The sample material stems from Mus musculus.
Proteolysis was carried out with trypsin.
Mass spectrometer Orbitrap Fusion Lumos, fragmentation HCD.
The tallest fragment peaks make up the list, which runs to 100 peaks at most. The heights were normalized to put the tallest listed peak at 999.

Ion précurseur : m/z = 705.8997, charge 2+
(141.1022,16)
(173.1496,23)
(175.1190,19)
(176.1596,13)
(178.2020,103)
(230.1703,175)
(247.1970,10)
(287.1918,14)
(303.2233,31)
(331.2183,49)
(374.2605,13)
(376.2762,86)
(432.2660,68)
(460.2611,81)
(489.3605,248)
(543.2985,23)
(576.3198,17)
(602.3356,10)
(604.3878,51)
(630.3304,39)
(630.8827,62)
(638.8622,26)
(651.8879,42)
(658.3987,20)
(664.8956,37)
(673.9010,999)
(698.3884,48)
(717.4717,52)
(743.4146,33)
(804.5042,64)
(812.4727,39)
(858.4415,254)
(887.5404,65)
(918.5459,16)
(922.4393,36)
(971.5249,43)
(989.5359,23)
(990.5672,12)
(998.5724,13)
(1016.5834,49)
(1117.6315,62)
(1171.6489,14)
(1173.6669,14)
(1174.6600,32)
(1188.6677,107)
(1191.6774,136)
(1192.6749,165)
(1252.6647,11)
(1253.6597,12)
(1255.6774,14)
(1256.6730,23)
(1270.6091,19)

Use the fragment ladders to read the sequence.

Precursor at m/z 705.8997 and 2+, hence neutral mass 1409.785 Da.

The y series is read from the C-terminus and starts from water plus a proton (19.018):
y1 376.2762: +357.2584 = K(+229.16)
y2 489.3605: +113.0843 = L/I
y3 604.3878: +115.0273 = D
y4 717.4717: +113.0839 = L/I
y5 804.5042: +87.0325 = S
From the last y ion to the whole peptide (MH+): 606.29 = a gap, left open

Stepping through the b ions from the N-terminus, beginning from a proton (1.007):
b1 331.2183: +330.2110 = T with the terminal +229.16
b2 460.2611: +129.0428 = E
b? 922.4393: +462.1782 = a gap, left open
MH+ less water exceeds the last b ion by 470.34, corresponding to a mass that would fit K(+229.16) + L/I

b 460.2611 plus y 804.5042 differs from the neutral mass plus two protons by 147.03 = M(+15.99)

The peptide in the match is (tmt)-TEM(ox)SLDLK(tmt), at 1409.784 Da by calculation. The steps do not tell L from I, so the letters chosen there are not shown by the ladders.

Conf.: confident
Matched peaks:
cleaved tag 230.1703
a1 303.2233
b1 331.2183
y1 376.2762
a2 432.2660
b2 460.2611
y2 489.3605
b3-CH4SO 543.2985
y3 604.3878
b4-CH4SO 630.3304
parent-CH4SO^2+ 673.9010
y4 717.4717
b5-CH4SO 743.4146
y5 804.5042
b6-CH4SO 858.4415
y6-CH4SO 887.5404
b6 922.4393
b7-CH4SO 971.5249
y7-CH4SO 1016.5834